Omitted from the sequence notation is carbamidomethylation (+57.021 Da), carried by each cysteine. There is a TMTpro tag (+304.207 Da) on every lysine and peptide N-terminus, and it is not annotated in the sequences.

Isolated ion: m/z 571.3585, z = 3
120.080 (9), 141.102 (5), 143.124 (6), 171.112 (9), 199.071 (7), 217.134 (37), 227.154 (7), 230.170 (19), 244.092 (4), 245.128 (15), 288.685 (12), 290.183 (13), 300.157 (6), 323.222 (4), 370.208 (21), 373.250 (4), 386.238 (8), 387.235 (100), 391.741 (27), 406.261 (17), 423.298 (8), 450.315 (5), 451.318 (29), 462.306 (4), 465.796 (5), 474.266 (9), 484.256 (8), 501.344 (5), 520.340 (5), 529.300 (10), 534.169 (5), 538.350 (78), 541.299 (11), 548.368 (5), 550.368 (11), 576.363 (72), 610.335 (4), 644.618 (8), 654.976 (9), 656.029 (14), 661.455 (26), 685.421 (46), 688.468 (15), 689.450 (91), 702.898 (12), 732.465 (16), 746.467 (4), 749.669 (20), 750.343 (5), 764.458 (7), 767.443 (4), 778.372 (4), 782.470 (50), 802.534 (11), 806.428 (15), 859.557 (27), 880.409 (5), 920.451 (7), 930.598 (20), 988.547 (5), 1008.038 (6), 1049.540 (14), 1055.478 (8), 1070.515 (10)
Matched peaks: 120.08 is imm. F; 171.11 is int IG; 217.13 is int PF-CO; 245.13 is int PF; 391.74 is y4++; 406.26 is b1; 451.32 is y1; 520.34 is y2-H2O; 538.35 is y2; 548.37 is a3; 576.36 is b3; 661.46 is a4; 685.42 is y3; 689.45 is b4; 764.46 is y4-H2O; 782.47 is y4; 802.53 is b5; 859.56 is b6; 930.60 is b7
Putative IDs:
1) TIGIIGAPFSK (prob. 99%)
Modifications: only the fixed ones
Formula: C68[13C]14H136N14[15N]4O20
Theoretical neutral mass: 1711.0529 Da
Mass error: +0.4 ppm
Bond coverage: 9 of 10
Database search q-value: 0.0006
Source protein: Arginase-1 (ARG1, P05089)
Location: 7-17
Protein's organism: Homo sapiens
Residues the ladder does not order: I2-G3

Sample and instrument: Organism(s): Homo sapiens. Sample details: run type: fraction series; material: spinal cord tissue; extract: high-pH reversed-phase peptide fraction; fraction: 43. Protease: trypsin. The instrument was Orbitrap Astral, and the fragmentation method was HCD.